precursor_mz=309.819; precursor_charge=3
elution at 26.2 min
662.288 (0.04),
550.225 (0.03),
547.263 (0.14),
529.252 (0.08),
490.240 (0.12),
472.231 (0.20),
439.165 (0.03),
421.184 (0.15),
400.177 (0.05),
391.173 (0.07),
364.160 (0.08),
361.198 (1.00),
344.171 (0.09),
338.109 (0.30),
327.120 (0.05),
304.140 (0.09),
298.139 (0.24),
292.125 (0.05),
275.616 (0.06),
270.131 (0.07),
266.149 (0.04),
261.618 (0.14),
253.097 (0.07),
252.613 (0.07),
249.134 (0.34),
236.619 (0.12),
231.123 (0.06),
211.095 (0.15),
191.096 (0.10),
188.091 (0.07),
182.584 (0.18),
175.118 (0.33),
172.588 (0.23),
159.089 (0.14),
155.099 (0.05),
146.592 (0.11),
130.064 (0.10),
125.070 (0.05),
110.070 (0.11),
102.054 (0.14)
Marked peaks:
102.054 immonium E
110.070 immonium H
125.070 b2-NH3++
159.089 immonium W
172.588 y2-NH3++
175.118 y1
182.584 b3-NH3++
191.096 b3++
211.095 b4-NH3++
236.619 y3-H2O++
249.134 b2-NH3
275.616 b5-NH3++
304.140 prec-NH3+++
344.171 y2-NH3
361.198 y2
364.160 b3-NH3
391.173 y6-H2O++
400.177 y6++
421.184 b4-NH3
472.231 y3-H2O
490.240 y3
529.252 y4-H2O
547.263 y4
550.225 b5-NH3
662.288 y5
Match: KHDGEWR 99%
Elemental formula: C40H58N14O12; Monoisotopic mass: 926.4359 Da; Share of listed intensity explained: 74%; Taxon: Heligmosomoides polygyrus; Measured neutral mass: 926.435 Da; Order not fixed by the main ion series: none

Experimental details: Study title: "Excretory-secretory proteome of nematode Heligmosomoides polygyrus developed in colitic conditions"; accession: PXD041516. Source species: Heligmosomoides polygyrus bakeri. Recorded for this sample: material: excretory-secretory products; time: L4 stage (6 days post infection). Proteins were subjected to digestion with trypsin. MS instrument: LTQ Orbitrap Elite.